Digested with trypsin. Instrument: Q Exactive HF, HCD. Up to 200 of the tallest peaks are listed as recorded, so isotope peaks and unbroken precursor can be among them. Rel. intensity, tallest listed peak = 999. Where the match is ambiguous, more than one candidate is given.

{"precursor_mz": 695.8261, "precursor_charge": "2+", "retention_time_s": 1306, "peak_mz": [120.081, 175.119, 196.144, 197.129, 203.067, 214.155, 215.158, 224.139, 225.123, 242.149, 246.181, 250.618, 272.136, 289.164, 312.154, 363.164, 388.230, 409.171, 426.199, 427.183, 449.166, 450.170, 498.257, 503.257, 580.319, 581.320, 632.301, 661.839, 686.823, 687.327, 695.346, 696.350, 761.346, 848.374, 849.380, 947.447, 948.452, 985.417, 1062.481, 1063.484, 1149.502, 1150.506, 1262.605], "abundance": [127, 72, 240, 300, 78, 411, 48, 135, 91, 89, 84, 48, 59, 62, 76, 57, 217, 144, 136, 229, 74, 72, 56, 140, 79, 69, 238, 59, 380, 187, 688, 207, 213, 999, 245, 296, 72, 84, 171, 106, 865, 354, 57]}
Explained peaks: y1 (175.119) | y2 (289.164) | y3 (388.230) | y4 (503.257) | y5 (632.301) | y6 (761.346) | y7 (848.374) | y8 (947.447) | y9 (1062.481) | y10 (1149.502) | y11 (1262.605) | b2 (242.149) | y2-NH3 (272.136) | b2-H2O (224.139) | b2-NH3 (225.123) | b3-NH3 (312.154) | b4-H2O (426.199) | b4-NH3 (427.183) | b9-H2O (985.417) | a2 (214.155) | parent-H2O++ (686.823) | internal-SD (203.067) | a2 M+1 (215.158) | parent-H2O++ M+1 (687.327) | y7 M+1 (849.380) | y8 M+1 (948.452) | y9 M+1 (1063.484) | y10 M+1 (1150.506)
What it could be: {"QLSDVSEEDVNR": "secure, 99%"}
PTMs: none; Chemical formula: C55H91N17O25; Calculated mass: 1389.6372 Da; Intensity explained: 73%; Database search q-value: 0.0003; Residues the ladder does not order: none